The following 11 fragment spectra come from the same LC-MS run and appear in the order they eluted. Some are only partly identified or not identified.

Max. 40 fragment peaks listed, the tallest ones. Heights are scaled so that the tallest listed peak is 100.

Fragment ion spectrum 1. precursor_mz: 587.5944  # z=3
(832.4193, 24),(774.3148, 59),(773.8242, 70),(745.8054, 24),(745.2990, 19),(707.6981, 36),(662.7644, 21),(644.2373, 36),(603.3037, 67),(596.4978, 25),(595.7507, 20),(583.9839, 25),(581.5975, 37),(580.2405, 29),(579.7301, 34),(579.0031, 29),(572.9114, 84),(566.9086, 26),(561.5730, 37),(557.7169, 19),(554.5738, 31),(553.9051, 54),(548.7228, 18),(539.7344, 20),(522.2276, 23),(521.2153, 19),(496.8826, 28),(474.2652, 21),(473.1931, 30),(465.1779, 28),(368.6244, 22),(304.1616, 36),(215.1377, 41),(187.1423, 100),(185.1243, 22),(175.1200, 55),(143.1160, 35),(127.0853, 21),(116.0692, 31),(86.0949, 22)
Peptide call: TLGFATEGDIDEVAER, carrying a calcium ion in place of two protons (+37.947 Da) at an undetermined site
ID confidence: tentative, 40%
Identified fragments: 175.1200 is y1+, 304.1616 is y2+, 474.2652 is y4+, 603.3037 is y5+, 521.2153 is y9++, 745.2990 is y13++, 773.8242 is y14++, 215.1377 is b2+, 662.7644 is y12-H2O++, 187.1423 is a2+, 581.5975 is precursor-H2O+++, 86.0949 is imm. L/I, 745.8054 is y13++ iso1

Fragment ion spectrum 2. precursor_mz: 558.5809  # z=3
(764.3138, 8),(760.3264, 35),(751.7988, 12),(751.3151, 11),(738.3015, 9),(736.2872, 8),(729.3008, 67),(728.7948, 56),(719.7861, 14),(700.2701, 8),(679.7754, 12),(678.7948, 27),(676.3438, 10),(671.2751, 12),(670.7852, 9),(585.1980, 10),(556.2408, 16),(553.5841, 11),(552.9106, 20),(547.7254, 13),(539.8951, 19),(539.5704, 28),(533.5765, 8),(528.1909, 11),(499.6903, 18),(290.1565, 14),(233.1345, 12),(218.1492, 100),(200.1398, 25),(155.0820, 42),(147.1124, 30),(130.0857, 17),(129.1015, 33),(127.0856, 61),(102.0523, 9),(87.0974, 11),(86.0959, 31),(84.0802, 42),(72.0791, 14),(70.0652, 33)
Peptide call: GPYAEEAIETLEDAK + a calcium ion in place of two protons (+37.947 Da) (site open)
ID confidence: tentative, 40%
Identified fragments: 147.1124 is y1+, 218.1492 is y2+, 676.3438 is y6+, 678.7948 is y12++, 760.3264 is y13++, 539.5704 is y14+++, 155.0820 is b2+, 129.1015 is y1-H2O+, 130.0857 is y1-NH3+, 200.1398 is y2-H2O+, 751.3151 is y13-H2O++, 127.0856 is a2+, 70.0652 is imm. P, 84.0802 is imm. K-NH3, 86.0959 is imm. L/I

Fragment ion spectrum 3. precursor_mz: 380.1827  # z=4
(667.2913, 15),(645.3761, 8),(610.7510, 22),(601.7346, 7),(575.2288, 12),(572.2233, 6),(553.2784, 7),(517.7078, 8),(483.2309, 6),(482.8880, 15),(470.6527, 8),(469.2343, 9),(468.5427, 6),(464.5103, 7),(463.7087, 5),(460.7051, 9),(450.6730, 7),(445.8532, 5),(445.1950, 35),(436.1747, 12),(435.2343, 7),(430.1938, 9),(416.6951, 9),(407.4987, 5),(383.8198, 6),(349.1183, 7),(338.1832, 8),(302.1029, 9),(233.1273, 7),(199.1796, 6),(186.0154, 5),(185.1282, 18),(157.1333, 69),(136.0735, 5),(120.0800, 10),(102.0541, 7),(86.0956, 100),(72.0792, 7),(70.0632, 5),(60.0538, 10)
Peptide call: ALLADDAVFEPYR, carrying a potassium ion in place of a proton (+37.956 Da) at an undetermined site
ID confidence: tentative, 40%
Identified fragments: 338.1832 is y2+, 435.2343 is y3+, 575.2288 is y9++, 610.7510 is y10++, 667.2913 is y11++, 185.1282 is b2+, 157.1333 is a2+, 70.0632 is imm. P, 72.0792 is imm. V, 86.0956 is imm. L/I, 120.0800 is imm. F, 136.0735 is imm. Y

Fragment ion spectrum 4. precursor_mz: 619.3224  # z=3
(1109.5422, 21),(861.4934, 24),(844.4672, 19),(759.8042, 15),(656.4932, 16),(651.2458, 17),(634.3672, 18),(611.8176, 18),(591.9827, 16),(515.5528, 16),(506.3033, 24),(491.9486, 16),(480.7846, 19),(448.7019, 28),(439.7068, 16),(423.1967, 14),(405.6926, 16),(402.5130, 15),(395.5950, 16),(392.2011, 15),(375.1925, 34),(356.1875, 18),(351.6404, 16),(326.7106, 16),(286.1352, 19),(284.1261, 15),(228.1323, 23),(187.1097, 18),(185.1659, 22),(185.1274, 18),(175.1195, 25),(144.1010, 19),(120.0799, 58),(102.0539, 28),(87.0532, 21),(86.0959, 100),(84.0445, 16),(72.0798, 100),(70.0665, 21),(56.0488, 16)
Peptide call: ADVHGDTISVNLQALFR
ID confidence: good, 90%
Explained intensity: 58%
Bonds covered: 8 of 16
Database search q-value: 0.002
Protein: Uncharacterized protein (HFX_5226, I3R9Z8)
Identified fragments: 175.1195 is y1+, 506.3033 is y4+, 634.3672 is y5+, 861.4934 is y7+, 480.7846 is y8++, 286.1352 is b3+, 423.1967 is b4+, 448.7019 is b9++, 1109.5422 is b11+, 611.8176 is b12++, 844.4672 is y7-NH3+, 439.7068 is b9-H2O++, 185.1274 is int AL, 228.1323 is int NL, 72.0798 is imm. V, 84.0445 is imm. Q-NH3, 86.0959 is imm. L/I, 120.0799 is imm. F

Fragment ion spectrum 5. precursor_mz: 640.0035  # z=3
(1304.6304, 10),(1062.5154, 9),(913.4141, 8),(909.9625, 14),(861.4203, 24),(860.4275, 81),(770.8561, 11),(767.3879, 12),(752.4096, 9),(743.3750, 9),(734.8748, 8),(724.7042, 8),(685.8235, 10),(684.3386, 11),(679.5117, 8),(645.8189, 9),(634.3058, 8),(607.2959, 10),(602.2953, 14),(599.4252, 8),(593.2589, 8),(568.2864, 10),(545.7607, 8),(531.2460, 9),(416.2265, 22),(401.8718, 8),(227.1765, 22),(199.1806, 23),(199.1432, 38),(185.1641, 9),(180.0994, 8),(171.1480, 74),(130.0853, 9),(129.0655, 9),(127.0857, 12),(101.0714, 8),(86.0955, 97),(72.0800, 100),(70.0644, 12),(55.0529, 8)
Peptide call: VVADADVLAADLLVDGPSR with a sodium ion in place of a proton (+21.982 Da) (unlocalised)
ID confidence: speculative, 30%
Identified fragments: 416.2265 is y4+, 531.2460 is y5+, 568.2864 is y11++, 767.3879 is y15++, 860.4275 is y17++, 909.9625 is y18++, 199.1432 is b2+, 1062.5154 is b11+, 171.1480 is a2+, 199.1806 is int LL-CO, 227.1765 is int LL, 70.0644 is imm. P, 72.0800 is imm. V, 86.0955 is imm. L/I

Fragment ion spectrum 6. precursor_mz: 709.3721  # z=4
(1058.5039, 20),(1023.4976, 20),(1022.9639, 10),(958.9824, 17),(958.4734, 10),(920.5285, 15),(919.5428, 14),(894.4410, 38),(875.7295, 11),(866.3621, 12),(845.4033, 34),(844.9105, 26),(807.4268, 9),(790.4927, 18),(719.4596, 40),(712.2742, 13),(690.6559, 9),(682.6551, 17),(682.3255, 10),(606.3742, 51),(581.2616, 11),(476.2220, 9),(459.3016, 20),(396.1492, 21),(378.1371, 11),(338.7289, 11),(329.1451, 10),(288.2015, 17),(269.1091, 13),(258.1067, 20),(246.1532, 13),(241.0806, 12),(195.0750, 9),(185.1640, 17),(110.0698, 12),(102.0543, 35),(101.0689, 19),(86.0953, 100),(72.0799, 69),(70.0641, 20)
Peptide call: EEHMNAPGLVIRPDEVQEALFK(+43.01)LR
ID confidence: tentative, 40%
Identified fragments: 288.2015 is y2+, 459.3016 is y3+, 606.3742 is y4+, 719.4596 is y5+, 790.4927 is y6+, 919.5428 is y7+, 396.1492 is b3+, 712.2742 is b6+, 866.3621 is b8+, 844.9105 is b15++, 894.4410 is b16++, 958.4734 is b17++, 682.3255 is b18+++, 1058.5039 is b19++, 241.0806 is b2-H2O+, 378.1371 is b3-H2O+, 102.0543 is a1+, 258.1067 is int QE, 269.1091 is int HM, 329.1451 is int QEA, 70.0641 is imm. P, 72.0799 is imm. V, 86.0953 is imm. L/I, 110.0698 is imm. H, 682.6551 is b18+++ iso1, 958.9824 is b17++ iso1

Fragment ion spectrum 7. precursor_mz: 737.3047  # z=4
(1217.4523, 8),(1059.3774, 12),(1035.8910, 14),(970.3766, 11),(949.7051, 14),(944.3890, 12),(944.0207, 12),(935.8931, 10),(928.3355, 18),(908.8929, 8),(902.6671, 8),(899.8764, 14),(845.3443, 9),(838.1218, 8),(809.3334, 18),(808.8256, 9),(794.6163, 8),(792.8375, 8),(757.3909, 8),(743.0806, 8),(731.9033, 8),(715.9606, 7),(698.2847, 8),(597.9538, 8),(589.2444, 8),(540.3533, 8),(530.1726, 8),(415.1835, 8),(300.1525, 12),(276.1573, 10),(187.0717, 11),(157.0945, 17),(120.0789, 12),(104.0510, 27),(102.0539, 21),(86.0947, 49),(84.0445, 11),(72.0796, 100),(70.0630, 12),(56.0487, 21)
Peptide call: VGEEGLYEMLVEDNISAMDDC(+57.02)DFEK with a potassium ion in place of a proton (+37.956 Da) (unlocalised)
ID confidence: tentative, 40%
Identified fragments: 276.1573 is y2+, 698.2847 is y5+, 928.3355 is y7+, 1059.3774 is y8+, 1217.4523 is y10+, 157.0945 is b2+, 415.1835 is b4+, 187.0717 is int GE, 72.0796 is imm. V, 84.0445 is imm. E-H2O, 86.0947 is imm. L/I, 102.0539 is imm. E, 104.0510 is imm. M, 120.0789 is imm. F

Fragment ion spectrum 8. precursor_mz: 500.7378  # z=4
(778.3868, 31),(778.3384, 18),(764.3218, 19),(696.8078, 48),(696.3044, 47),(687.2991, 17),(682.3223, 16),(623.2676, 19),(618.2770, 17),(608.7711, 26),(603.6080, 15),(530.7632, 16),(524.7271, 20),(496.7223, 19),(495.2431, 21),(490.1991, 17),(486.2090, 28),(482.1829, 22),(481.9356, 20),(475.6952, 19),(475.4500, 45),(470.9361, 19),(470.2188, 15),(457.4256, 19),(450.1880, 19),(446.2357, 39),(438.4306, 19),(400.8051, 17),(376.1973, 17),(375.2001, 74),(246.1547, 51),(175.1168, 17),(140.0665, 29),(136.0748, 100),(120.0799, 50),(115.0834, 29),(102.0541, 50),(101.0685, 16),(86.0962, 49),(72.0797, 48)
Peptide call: FGTVESLFETIEYAEAR plus a potassium ion in place of a proton (+37.956 Da), site not determined
ID confidence: tentative, 40%
Identified fragments: 175.1168 is y1+, 246.1547 is y2+, 375.2001 is y3+, 446.2357 is y4+, 72.0797 is imm. V, 86.0962 is imm. L/I, 102.0541 is imm. E, 120.0799 is imm. F, 136.0748 is imm. Y

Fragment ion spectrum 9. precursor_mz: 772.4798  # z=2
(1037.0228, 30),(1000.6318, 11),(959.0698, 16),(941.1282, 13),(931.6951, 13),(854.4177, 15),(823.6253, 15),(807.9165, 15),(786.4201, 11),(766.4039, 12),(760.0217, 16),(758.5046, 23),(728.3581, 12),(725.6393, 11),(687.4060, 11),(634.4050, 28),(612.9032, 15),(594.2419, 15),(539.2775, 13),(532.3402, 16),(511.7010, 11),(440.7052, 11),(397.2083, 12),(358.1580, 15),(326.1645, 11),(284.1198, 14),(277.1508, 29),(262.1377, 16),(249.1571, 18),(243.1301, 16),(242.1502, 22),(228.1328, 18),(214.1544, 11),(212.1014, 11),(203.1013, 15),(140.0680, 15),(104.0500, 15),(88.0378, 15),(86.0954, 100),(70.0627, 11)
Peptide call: LYGPLELILTK(+43.01)LK
ID confidence: speculative, 25%
Also possible: LYGPLELILTKLK(+43.01), speculative, 15%
Same sequence; the site is what is uncertain.
Identified fragments (best match): 532.3402 is y4+, 758.5046 is y6+, 1000.6318 is y8+, 634.4050 is y11++, 277.1508 is b2+, 249.1571 is a2+, 70.0627 is imm. P, 86.0954 is imm. L/I

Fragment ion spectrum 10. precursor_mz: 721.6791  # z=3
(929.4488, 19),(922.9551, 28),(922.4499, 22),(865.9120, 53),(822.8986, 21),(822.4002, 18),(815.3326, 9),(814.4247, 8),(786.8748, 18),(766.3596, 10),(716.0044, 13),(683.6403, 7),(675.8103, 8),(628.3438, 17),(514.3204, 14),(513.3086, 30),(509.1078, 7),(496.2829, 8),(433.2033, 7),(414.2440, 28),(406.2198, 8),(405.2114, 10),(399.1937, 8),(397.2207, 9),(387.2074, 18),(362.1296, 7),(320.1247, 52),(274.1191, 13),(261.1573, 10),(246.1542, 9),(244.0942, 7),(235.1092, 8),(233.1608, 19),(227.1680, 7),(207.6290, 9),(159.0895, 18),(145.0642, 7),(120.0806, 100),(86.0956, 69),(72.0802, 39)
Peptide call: GDFISAFFEVVDWDVPAAR and a sodium ion in place of a proton (+21.982 Da), position not fixed by the fragments
ID confidence: good, 90%
Identified fragments: 246.1542 is y2+, 414.2440 is y4+, 207.6290 is y4++, 513.3086 is y5+, 628.3438 is y6+, 814.4247 is y7+, 929.4488 is y8+, 786.8748 is y13++, 822.4002 is y14++, 865.9120 is y15++, 922.4499 is y16++, 320.1247 is b3+, 433.2033 is b4+, 397.2207 is y4-NH3+, 496.2829 is y5-NH3+, 399.1937 is y7-NH3++, 405.2114 is a4+, 716.0044 is precursor-NH3+++, 72.0802 is imm. V, 86.0956 is imm. L/I, 120.0806 is imm. F, 159.0895 is imm. W, 822.8986 is y14++ iso1, 922.9551 is y16++ iso1

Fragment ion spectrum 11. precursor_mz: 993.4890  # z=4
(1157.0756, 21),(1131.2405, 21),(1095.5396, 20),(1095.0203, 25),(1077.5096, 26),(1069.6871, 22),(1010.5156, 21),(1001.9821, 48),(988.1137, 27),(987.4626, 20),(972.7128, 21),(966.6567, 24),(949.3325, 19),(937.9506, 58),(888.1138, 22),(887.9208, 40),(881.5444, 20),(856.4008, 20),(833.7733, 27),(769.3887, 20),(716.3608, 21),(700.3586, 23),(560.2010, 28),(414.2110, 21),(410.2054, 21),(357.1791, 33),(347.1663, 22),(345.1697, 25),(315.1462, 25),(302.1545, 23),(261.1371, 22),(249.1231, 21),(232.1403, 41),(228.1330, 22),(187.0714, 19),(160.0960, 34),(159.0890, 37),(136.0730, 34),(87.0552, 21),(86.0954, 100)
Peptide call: YVSLFTALDPDSMEVLWQVEVDGN(+0.98)LDILDTDKDGR via the M+1 peak
ID confidence: speculative, 25%
Also possible: YVSLFTALDPDSMEVLWQ(+0.98)VEVDGNLDILDTDKDGR via the M+1 peak, speculative, 20%; YVSLFTALDPDSMEVLWQVEVDGNLDILDTDKDGR via the M+2 peak, speculative, 15%
The extra dalton could be deamidation or an isotope peak.
Identified fragments (best match): 232.1403 is y2+, 347.1663 is y3+, 937.9506 is y17++, 1001.9821 is y18++, 1095.0203 is y19++, 987.4626 is y26+++, 1010.5156 is b9+, 357.1791 is int QVE, 414.2110 is int WQV, 560.2010 is int PDSME, 86.0954 is imm. L/I, 136.0730 is imm. Y, 159.0890 is imm. W

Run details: Taxonomy: Haloferax mediterranei ATCC 33500. The study characterises the membrane proteome of the haloarchaeon Haloferax mediterranei grown anaerobically with nitrate (denitrifying conditions). Membranes were solubilised with Triton X-100 into micelles, which were enriched for denitrification enzymes by two anion-exchange chromatography steps, and the crude extract and eluates were analysed by LC-MS/MS. Protein cleavage by trypsin. Fragmentation technique: CID.